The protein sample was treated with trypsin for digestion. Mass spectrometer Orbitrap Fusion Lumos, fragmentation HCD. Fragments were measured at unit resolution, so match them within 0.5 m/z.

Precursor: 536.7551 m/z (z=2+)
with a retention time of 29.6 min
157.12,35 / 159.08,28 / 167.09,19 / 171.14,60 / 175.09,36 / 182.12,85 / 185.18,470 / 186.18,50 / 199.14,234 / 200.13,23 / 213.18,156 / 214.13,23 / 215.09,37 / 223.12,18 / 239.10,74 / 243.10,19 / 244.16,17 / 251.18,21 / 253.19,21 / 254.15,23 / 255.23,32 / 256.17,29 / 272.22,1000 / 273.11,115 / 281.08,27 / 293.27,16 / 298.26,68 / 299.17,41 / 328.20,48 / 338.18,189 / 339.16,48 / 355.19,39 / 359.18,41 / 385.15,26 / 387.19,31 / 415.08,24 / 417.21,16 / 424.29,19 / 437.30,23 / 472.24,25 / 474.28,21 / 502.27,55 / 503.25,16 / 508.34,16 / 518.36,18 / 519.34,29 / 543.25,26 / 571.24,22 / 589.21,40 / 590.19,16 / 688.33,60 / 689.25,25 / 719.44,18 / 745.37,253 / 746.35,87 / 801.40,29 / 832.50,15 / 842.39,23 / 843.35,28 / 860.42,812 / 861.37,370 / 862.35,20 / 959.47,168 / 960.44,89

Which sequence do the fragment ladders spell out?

The precursor is at m/z 536.7551, its charge is 2+, and its neutral mass is 1071.496 Da.

y series (read from the C-terminus; start 19.018, water plus a proton):
y1 175.09: +156.07 = R
y2 272.22: +97.13 = P
y3 387.19: +114.97 = D
y4 502.27: +115.08 = D
y5 688.33: +186.06 = W
y6 745.37: +57.04 = G
y7 860.42: +115.05 = D
y8 959.47: +99.05 = V
Interval from the last y ion to the full peptide (MH+): 113.03 = L/I

Here is the b series, read from the N-terminus and starting from a proton (1.007):
b2 213.18: +212.17 = possibly D + P, or L/I + V (order not shown)
b3 328.20: +115.02 = D
b4 385.15: +56.95 = G
b5 571.24: +186.09 = W
b7 801.40: +230.16 = possibly D + D, or E + T, or M + V (order not shown)
Beyond the last b ion, up to the whole peptide (MH+, less water): 253.09 = possibly P + R (order not shown)

The peptide comes out as IVDGWDDPR, calculated mass 1071.499 Da. Caveat: nothing in these steps tells L from I.

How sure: confident
What each peak is: 175.09 y1, 272.22 y2, 387.19 y3, 502.27 y4, 688.33 y5, 745.37 y6, 860.42 y7, 959.47 y8, 213.18 b2, 328.20 b3, 385.15 b4, 571.24 b5, 801.40 b7, 157.12 y1-H2O, 254.15 y2-H2O, 255.23 y2-NH3, 842.39 y7-H2O, 843.35 y7-NH3, 185.18 a2, 159.08 W immonium, 503.25 y4 13C, 689.25 y5 13C, 746.35 y6 13C, 861.37 y7 13C, 960.44 y8 13C